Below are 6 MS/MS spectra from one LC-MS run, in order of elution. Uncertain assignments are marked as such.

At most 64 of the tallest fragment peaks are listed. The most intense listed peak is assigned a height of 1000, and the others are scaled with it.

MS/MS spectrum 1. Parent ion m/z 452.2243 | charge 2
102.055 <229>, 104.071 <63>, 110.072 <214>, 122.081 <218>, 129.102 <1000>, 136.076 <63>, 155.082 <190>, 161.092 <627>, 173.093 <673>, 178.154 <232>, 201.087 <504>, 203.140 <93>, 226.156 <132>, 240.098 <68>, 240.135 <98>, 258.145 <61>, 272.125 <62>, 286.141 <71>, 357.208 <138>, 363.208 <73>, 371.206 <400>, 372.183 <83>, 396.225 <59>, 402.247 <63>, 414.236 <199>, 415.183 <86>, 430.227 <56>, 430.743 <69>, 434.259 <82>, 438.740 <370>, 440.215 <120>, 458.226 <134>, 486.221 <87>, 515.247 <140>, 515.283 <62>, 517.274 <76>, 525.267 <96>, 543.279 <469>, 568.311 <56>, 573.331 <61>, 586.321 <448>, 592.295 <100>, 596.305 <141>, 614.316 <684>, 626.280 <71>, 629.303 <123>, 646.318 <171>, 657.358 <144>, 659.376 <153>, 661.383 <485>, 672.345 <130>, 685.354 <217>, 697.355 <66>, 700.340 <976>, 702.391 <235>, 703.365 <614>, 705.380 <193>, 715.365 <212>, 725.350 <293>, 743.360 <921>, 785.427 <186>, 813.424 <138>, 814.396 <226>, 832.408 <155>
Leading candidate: EKDQIEAA
Posterior probability: 0.60
Not ruled out: EAVSQVEAA 0.05
Different peptides fit this precursor.
Peak assignments for the leading candidate:
ion	m/z
b_6	743.360
b_5	614.316
y_2	161.092
a_5	586.321
b_6-H2O	725.350
a_1	102.055
b_7	814.396
a_6	715.365
b_5-H2O	596.305
b_2-H2O	240.135
internal-DQIE	486.221
b_6(2+)	372.183
y_3-H2O	272.125
b_2	258.145

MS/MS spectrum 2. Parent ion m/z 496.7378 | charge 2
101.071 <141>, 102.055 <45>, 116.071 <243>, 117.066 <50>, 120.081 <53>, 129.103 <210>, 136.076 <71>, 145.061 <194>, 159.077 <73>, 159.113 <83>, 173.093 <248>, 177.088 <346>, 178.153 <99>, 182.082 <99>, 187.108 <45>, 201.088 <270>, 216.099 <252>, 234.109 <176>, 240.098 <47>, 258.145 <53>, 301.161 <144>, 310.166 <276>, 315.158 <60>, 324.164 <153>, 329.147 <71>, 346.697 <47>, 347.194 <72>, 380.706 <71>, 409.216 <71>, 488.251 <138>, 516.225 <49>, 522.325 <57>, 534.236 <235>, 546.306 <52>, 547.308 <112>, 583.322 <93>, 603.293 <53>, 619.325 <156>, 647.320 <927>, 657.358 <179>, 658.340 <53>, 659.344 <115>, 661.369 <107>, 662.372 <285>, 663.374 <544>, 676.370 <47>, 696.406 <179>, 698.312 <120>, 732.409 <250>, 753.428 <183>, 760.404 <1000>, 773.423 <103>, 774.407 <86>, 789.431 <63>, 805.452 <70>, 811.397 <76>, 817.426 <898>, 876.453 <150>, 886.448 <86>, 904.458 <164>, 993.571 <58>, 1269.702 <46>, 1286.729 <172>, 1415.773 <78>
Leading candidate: unknown

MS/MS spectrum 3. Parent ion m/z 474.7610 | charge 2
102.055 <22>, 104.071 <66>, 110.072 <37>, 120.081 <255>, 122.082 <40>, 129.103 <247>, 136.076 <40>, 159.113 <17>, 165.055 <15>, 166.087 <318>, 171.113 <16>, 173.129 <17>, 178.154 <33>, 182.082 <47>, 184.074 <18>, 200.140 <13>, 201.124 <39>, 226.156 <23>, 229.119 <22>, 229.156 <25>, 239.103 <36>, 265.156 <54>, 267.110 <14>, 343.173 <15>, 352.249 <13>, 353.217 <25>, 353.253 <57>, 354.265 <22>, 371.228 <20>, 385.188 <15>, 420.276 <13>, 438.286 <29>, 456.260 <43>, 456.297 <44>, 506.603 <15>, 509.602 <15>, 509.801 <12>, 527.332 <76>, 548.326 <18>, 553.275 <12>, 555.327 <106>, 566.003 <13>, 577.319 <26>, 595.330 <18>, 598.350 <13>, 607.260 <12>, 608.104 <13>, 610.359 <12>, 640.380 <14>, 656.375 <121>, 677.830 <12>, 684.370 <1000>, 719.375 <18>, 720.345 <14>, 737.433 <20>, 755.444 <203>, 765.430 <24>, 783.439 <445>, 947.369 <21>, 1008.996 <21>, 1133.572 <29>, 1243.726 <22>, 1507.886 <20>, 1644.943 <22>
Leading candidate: GERLVEVF
Posterior probability: 0.90
Not ruled out: none found
Peak assignments:
ion	m/z
b_6	684.370
b_7	783.439
y_1	166.087
immonium F	120.081
a_7	755.444
a_6	656.375
b_5	555.327
a_5	527.332
y_2	265.156
b_4	456.260
internal-VE-CO	201.124
b_7-H2O	765.430
internal-VE	229.119
immonium E	102.055
b_3	343.173

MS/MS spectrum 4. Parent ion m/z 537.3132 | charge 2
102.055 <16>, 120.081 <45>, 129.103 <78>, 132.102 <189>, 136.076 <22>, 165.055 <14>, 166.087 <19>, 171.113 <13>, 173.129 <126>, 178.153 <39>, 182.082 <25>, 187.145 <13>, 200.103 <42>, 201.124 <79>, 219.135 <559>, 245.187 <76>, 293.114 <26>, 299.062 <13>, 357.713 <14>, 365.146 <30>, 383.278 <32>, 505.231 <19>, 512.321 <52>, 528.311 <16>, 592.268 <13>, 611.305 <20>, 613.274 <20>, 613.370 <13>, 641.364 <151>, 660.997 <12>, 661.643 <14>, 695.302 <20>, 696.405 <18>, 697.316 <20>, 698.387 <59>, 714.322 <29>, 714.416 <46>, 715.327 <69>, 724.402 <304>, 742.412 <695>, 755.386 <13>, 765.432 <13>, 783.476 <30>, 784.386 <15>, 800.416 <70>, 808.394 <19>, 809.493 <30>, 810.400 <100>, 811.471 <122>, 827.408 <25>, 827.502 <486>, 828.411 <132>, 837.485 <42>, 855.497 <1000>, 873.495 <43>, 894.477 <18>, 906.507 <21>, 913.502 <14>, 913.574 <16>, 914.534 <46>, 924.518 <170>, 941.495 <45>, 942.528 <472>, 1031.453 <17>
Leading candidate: RLIEETISI
Posterior probability: 0.98
Not ruled out: none found
Peak assignments:
ion	m/z
b_7	855.497
b_6	742.412
y_2	219.135
a_7	827.502
b_8	942.528
b_6-H2O	724.402
y_1	132.102
b_8-H2O	924.518
b_5	641.364
y_2-H2O	201.124
b_4	512.321
a_8	914.534
a_6	714.416
b_7-H2O	837.485
b_3	383.278
immonium E	102.055
prec-H2O(2+)	528.311
a_5	613.370

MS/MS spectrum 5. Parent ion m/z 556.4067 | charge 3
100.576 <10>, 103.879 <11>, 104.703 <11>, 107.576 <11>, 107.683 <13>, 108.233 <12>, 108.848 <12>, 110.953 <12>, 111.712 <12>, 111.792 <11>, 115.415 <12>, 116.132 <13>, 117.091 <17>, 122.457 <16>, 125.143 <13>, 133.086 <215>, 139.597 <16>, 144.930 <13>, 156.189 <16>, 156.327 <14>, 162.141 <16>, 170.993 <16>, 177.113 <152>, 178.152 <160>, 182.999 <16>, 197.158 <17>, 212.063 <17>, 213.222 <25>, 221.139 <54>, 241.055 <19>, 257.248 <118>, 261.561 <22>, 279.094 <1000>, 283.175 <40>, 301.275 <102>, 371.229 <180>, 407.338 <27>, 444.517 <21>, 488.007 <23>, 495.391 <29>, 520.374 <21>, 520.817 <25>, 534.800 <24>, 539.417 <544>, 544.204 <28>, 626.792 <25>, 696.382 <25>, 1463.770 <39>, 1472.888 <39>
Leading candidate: unknown

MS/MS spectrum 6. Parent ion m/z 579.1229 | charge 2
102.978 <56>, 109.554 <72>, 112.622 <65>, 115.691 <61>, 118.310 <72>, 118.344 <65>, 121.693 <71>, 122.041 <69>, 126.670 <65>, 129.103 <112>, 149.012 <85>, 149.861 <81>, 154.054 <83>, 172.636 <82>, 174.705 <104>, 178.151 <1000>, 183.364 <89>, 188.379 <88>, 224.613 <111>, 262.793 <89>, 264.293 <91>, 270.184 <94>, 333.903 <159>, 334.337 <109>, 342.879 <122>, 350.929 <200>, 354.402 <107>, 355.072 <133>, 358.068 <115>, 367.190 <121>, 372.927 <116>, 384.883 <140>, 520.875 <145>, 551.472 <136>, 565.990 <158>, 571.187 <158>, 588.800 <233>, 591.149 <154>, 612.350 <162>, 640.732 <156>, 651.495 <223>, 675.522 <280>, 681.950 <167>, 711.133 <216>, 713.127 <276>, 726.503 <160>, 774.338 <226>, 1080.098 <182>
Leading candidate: no peptide assigned

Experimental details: In terms of species, the sample is from Homo sapiens. The sample: strain: HCT116; material: colon cancer cells. Digestion protocol: none (no protease). For these measurements the instrument was Orbitrap Fusion Lumos.